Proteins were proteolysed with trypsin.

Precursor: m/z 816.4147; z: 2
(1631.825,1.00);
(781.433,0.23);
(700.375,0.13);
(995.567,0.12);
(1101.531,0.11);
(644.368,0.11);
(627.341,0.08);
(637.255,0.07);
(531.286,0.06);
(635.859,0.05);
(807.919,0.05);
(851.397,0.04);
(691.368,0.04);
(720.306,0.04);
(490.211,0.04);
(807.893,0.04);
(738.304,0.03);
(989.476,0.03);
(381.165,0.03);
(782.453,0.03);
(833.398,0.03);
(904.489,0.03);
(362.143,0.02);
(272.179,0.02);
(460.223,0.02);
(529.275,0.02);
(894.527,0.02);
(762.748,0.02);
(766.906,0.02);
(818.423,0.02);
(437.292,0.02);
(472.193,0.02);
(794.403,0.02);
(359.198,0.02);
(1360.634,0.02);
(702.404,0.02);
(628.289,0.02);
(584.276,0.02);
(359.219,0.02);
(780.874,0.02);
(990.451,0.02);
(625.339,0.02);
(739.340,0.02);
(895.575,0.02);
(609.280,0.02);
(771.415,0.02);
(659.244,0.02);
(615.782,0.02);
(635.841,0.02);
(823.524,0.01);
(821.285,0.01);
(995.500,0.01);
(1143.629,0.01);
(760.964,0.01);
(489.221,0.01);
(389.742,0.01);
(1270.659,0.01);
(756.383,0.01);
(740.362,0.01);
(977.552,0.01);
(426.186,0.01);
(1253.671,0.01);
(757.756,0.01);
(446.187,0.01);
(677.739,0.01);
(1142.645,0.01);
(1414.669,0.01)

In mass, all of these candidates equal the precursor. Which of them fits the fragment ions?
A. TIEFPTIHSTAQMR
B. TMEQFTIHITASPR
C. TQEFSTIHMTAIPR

Option B.

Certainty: 99%
Fragment ions:
359.198  y3
362.143  b3
472.193  b4-H2O
531.286  y5
627.341  y6-NH3
635.841  y11 2+
637.255  b5
644.368  y6
691.368  y12-H2O 2+
700.375  y12 2+
720.306  b6-H2O
738.304  b6
781.433  y7
807.893  p-NH3 2+
833.398  b7-H2O
851.397  b7
894.527  y8
977.552  y9-H2O
995.567  y9
1101.531  b9
1142.645  y10
1253.671  y11-NH3
1360.634  b12